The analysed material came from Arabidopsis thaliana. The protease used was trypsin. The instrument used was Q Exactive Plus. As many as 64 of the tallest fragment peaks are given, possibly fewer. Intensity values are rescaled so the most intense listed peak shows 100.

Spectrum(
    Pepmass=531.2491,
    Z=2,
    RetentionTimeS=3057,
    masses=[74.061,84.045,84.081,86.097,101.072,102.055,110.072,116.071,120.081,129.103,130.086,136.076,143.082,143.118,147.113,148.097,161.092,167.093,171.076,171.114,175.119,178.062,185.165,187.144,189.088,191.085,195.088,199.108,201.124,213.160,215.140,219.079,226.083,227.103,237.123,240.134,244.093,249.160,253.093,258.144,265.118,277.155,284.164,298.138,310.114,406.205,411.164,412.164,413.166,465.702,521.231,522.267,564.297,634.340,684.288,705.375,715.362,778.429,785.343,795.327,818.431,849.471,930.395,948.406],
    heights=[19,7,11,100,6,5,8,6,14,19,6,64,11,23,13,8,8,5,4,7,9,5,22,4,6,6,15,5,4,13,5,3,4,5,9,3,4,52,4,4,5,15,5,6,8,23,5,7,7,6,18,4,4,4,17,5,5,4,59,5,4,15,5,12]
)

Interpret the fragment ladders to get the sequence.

In neutral form, the 2+ precursor at m/z 531.2491 has a mass of 1060.484 Da.

With water plus a proton (19.018) as the starting point, the y ladder from the C-terminus reads:
y1 175.119: +156.101 = R
y(n) 406.205: +231.086 = possibly C + K, or C + Q (order not shown)
y(n) 521.231: +115.026 = D
y(n) 684.288: +163.057 = Y
y(n) 785.343: +101.055 = T
y(n) 948.406: +163.063 = Y
From the last y ion to the intact peptide (MH+): 113.08 = L/I

From these steps alone: LYTYD[231.086]R. Any L could be I.

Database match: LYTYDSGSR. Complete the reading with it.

231.086 Da is SGS, whose residues add up to 231.086.
Calculated mass 1060.483 Da; observed 1060.484 Da.

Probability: 0.99
Matched peaks: {"y1": 175.119, "y4": 406.205, "y5": 521.231, "y6": 684.288, "y7": 785.343, "y8": 948.406, "b2": 277.155, "y8-H2O": 930.395, "y8-H2O^2+": 465.702, "a2": 249.160, "internal YT-CO": 237.123, "internal YT": 265.118, "immonium T": 74.061, "immonium L/I": 86.097, "immonium Y": 136.076}